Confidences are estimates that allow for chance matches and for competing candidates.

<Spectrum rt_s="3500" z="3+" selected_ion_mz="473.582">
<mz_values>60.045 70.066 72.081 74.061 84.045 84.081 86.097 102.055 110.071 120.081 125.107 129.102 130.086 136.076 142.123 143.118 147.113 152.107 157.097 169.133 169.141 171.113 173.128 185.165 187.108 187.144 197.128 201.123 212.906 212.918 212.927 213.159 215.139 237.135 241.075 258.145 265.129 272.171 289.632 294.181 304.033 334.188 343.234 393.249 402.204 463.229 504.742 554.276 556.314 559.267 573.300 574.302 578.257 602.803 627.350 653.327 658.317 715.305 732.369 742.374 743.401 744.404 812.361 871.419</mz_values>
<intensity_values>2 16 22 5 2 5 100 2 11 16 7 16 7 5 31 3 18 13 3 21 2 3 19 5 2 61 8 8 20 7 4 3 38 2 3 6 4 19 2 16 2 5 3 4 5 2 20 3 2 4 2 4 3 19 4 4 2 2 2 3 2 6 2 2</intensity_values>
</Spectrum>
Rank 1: LTPVHEDAYVFK
Confidence: 0.99
Modified residues: none | Elemental formula: C67H99N15O19 | Monoisotopic mass: 1417.7242 Da | Backbone bonds with an ion: 11 of 11 | Source protein: Oxysterol binding protein (CNAG_06594, J9VTG0) | Species: Cryptococcus neoformans | Neutral mass: 1417.724 Da
Fragment assignments: y1 (147.113), y1++ (74.061), y2 (294.181), y3 (393.249), y3++ (197.128), y4 (556.314), y5 (627.350), y6 (742.374), y7 (871.419), y8++ (504.742), y9++ (554.276), y10++ (602.803), y10+++ (402.204), y11++ (653.327), b2 (215.139), y1-H2O (129.102), y1-NH3 (130.086), a2 (187.144), int VH (237.135), int PVH (334.188), int PVHE (463.229), int PVHED (578.257), imm(P) (70.066), imm(V) (72.081), imm(E-H2O) (84.045), imm(K-NH3) (84.081), imm(L/I) (86.097), imm(E) (102.055), imm(H) (110.071), imm(F) (120.081), imm(Y) (136.076)

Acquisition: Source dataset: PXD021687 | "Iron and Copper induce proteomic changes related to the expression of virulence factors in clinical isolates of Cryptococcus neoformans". Taxonomy: Cryptococcus neoformans VNI. Cells were broken by bead beating in lysis buffer and the cytoplasmic extract was cleaned on a concentrator gel. Proteins were reduced, alkylated and digested in-gel with trypsin. Label-free nanoLC-MS/MS was run on an EASY-nLC1000 with a Q Exactive HF. The sample: strain: clinical isolate 2807 (VNI); material: cytoplasmic protein extract of yeast cells; medium: minimal medium. The peptides result from digestion with trypsin. Mass spectrometer used: Q Exactive HF.